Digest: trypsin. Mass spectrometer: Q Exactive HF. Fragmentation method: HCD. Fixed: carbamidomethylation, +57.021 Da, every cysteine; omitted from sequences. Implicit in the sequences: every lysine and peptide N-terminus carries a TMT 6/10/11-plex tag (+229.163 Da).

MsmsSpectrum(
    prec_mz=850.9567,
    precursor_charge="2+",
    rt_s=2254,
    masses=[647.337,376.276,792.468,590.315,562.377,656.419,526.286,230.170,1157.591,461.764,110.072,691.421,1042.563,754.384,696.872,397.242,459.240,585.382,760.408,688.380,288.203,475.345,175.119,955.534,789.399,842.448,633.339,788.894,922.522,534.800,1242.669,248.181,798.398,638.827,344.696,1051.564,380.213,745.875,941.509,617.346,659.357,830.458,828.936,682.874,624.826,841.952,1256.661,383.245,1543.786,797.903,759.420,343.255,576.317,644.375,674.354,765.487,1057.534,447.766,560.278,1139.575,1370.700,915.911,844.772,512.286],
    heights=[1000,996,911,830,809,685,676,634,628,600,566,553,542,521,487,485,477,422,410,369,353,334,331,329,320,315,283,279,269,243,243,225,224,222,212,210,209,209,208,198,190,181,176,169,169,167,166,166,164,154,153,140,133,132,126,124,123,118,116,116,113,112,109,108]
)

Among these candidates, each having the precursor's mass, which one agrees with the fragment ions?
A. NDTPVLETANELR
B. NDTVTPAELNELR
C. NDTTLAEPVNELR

B (NDTVTPAELNELR). b and y ion matches: 5 for A, 11 for B and 5 for C.

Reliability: 0.99
Annotated peaks: y_1 175.119, intact tag 230.170, y_2 288.203, b_2 459.240, b_3 560.278, y_5 644.375, b_4 659.357, b_5 760.408, precursor-H2O(2+) 841.952, precursor-NH3(2+) 842.448, y_8 941.509, y_9 1042.563, b_8 1057.534, y_11 1242.669
Probably co-isolated: LLEAHEEQNVDSYTESVK, 3+, precursor 850.45. Ions: y_1 376.276, y_2 475.345, y_3 562.377, b_3 585.382, b_4 656.419, y_4 691.421, y_5 792.468, b_6 922.522, y_6 955.534, b_7 1051.564, y_8 1157.591, y_9 1256.661, y_10 1370.700